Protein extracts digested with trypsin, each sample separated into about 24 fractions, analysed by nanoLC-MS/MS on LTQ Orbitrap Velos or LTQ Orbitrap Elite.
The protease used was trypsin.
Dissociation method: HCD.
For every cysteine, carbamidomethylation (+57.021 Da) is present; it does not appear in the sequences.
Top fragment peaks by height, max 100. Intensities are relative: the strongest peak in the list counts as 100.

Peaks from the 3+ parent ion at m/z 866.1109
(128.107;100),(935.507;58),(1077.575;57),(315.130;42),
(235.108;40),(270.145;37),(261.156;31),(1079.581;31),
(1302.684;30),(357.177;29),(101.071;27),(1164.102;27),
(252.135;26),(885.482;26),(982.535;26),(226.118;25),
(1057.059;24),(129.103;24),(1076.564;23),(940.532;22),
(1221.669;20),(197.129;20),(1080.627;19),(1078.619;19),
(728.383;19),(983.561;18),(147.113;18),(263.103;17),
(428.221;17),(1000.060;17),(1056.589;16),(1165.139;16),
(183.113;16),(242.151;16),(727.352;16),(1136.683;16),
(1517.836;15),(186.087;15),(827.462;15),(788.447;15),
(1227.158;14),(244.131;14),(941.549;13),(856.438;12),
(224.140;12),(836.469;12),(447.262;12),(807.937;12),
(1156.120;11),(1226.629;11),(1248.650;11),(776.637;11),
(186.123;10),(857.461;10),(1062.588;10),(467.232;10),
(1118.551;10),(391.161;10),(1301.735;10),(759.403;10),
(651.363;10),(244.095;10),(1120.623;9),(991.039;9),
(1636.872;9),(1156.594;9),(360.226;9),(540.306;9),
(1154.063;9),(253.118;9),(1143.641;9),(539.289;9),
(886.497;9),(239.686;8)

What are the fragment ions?
y1+ +K 147.113, y2+ +N 261.156, y3+ +V 360.226, y4+ +S 447.262, y8+ 885.482, y9+ +P 982.535, y10+ +P 1079.581, y10++ 540.306, y14++ 807.937, y17++ +PTG 935.507, y21++ 1164.102, b2+ +[Acetyl]-IN 270.145, b3+ +S 357.177, b15++ 856.438, y1-H2O+ 129.103, y2-NH3+ 244.131, y15-H2O++ 827.462, b2-H2O+ 252.135, b2-NH3+ 253.118, b4-H2O+ 467.232, a1+ 128.107, a2+ 242.151, imm Q 101.071

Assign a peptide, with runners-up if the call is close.
[Acetyl]-INSQNQPTGIHREPPPPPFSVNK (very high, 99%)

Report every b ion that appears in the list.
b2, b3 and b15.

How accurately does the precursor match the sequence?
The m/z should be 866.1137 in theory, so the error is -3.3 ppm.